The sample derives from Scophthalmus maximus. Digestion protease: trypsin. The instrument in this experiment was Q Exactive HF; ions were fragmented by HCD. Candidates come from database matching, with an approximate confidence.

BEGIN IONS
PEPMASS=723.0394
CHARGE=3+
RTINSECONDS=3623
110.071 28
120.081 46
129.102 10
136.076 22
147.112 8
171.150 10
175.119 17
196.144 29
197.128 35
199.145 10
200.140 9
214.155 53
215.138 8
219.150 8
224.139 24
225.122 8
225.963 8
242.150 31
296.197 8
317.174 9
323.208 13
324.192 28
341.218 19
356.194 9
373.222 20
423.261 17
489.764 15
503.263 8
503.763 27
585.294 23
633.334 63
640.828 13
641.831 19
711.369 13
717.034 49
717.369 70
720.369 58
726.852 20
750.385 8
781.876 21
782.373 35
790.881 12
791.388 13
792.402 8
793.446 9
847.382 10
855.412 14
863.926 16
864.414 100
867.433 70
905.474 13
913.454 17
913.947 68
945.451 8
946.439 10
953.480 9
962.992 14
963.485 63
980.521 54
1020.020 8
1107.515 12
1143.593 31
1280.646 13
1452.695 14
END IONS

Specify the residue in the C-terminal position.
The residue is arginine (R).

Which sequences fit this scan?
QLVVFQGN[+0.9840]HYLFSPYPTR, very likely, 95%

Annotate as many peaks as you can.
H immonium (110.071), F immonium (120.081), Y immonium (136.076), int. VV-CO (171.150), y1 (175.119), int. VV (199.145), a2 (214.155), b2-H2O (224.139), b2-NH3 (225.122), b2 (242.150), y5++ (317.174), b3-H2O (323.208), b3-NH3 (324.192), b3 (341.218), y3-NH3 (356.194), y3 (373.222), b4-NH3 (423.261), b9-H2O++ (503.763), b10-H2O++ (585.294), y5 (633.334), y10++ (640.828), b11-H2O++ (641.831), p-H2O+++ (717.034), p-NH3+++ (717.369), y6 (720.369), y12++ (726.852), y13-H2O++ (781.876), y13-NH3++ (782.373), y13++ (790.881), y13++ 13C (791.388), y14-H2O++ (855.412), y14++ (864.414), y7 (867.433), y15++ (913.947), y16++ (963.485), y8 (980.521), y17++ (1020.020), y9 (1143.593), y10 (1280.646), y12 (1452.695)